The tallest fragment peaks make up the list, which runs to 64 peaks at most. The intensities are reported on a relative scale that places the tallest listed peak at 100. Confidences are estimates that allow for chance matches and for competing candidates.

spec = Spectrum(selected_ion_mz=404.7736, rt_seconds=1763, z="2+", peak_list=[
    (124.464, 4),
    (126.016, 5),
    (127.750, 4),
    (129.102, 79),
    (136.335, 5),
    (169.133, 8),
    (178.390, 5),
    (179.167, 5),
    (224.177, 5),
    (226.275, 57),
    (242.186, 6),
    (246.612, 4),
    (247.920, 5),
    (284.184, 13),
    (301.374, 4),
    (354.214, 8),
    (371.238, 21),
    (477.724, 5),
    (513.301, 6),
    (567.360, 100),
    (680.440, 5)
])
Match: KIPVPVR (very likely, 95%)
Mods: none
Calculated monoisotopic mass: 807.5331 Da
Bonds covered: 3 of 6
Protein match: Elongation factor Tu, chloroplastic (CHLRE_02g098450v5, A8I232)
Taxon: Chlamydomonas reinhardtii
Neutral mass: 807.533 Da
Residues whose order the peaks leave open: P3-V4, P5-R7
Peak assignments:
224.177  b2-H2O
242.186  b2
284.184  y5++
354.214  y3-NH3
371.238  y3
567.360  y5
680.440  y6

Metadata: Organisms in this study: Synechocystis sp. PCC 6803 and Chlamydomonas reinhardtii. Conditions of this sample: extract: co-immunoprecipitation eluate, in-gel trypsin digest. Peptides were generated by digestion with trypsin. The fragments were produced by HCD.